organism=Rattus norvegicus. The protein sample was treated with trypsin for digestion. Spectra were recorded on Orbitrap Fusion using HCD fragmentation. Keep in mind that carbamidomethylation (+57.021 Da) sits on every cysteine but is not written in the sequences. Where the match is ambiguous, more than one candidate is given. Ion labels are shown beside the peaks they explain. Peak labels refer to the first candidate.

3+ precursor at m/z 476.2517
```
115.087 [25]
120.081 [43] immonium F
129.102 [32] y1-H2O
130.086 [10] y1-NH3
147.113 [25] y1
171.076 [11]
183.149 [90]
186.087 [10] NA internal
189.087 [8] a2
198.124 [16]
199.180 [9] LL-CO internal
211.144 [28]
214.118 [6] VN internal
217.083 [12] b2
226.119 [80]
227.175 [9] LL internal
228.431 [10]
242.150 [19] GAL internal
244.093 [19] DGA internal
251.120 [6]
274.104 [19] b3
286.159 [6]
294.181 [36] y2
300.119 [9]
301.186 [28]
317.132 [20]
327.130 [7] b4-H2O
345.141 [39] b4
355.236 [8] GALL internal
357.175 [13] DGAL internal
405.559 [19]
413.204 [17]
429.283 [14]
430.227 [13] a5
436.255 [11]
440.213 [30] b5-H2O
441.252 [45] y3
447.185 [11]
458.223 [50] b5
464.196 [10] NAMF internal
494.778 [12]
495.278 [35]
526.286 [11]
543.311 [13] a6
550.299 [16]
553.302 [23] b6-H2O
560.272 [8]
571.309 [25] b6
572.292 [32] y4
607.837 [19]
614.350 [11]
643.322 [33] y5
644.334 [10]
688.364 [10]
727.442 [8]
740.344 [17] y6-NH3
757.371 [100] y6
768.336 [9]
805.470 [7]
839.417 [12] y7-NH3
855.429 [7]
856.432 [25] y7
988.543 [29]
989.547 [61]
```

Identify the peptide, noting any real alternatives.
#1 TDGALLVNAMFFK: 0.99